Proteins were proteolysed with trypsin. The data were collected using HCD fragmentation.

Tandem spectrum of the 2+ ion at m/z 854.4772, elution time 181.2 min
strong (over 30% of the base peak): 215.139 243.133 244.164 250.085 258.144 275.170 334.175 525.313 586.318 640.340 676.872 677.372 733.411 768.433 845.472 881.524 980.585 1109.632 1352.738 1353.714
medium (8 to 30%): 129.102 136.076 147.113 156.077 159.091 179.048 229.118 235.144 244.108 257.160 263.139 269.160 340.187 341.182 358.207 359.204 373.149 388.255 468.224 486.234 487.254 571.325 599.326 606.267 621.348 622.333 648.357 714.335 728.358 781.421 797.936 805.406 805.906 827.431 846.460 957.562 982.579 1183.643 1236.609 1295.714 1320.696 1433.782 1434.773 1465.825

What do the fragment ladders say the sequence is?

The uncharged mass of the precursor at m/z 854.4772 (2+) is 1706.940 Da.

y ions, from the C-terminus, starting at water plus a proton (19.018):
y1 147.113: +128.095 = K
y2 275.170: +128.057 = Q
y3 388.255: +113.085 = L/I
y4 525.313: +137.058 = H
y5 640.340: +115.027 = D
y6 768.433: +128.093 = K
y7 881.524: +113.091 = L/I
y8 980.585: +99.061 = V
y9 1109.632: +129.047 = E
y10 1295.714: +186.082 = W
y11 1352.738: +57.024 = G
y12 1465.825: +113.087 = L/I
Last y ion to MH+: 242.12 = a gap, perhaps E + L/I, or K + N

b series (read from the N-terminus; start 1.007, a proton):
b2 243.133: +242.126 = a gap, perhaps E + L/I, or K + N
b ion 599.326: +356.193 = a gap, not read here
b ion 728.358: +129.032 = E
b ion 827.431: +99.073 = V
b ion 1183.643: +356.212 = a gap, not read here
b ion 1320.696: +137.053 = H
b ion 1433.782: +113.086 = L/I
Gap from the last b ion to MH+ - H2O: 256.15 = a gap, perhaps K + Q

What the steps support is [gap 242.126]LGWEVLKDHLQK; they leave the rest open. Leu and Ile weigh the same, so both are written L.

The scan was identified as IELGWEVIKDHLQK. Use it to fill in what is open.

242.126 = IE (calculated 242.127)
Total: 1706.936 Da calculated, 1706.940 Da from the precursor.

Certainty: 0.99
Assignments: 147.113 y1 | 275.170 y2 | 388.255 y3 | 525.313 y4 | 640.340 y5 | 768.433 y6 | 881.524 y7 | 980.585 y8 | 1109.632 y9 | 1295.714 y10 | 648.357 y10++ | 1352.738 y11 | 676.872 y11++ | 1465.825 y12 | 733.411 y12++ | 797.936 y13++ | 243.133 b2 | 599.326 b5 | 728.358 b6 | 827.431 b7 | 1183.643 b10 | 1320.696 b11 | 1433.782 b12 | 781.421 b13++ | 129.102 y1-H2O | 257.160 y2-H2O | 258.144 y2-NH3 | 622.333 y5-H2O | 215.139 a2 | 571.325 a5 | 845.472 precursor-H2O++ | 229.118 internal-EV | 244.108 internal-GW | 373.149 internal-GWE | 486.234 internal-ELGW | 159.091 immonium W | 677.372 y11++ isotope | 1434.773 b12 isotope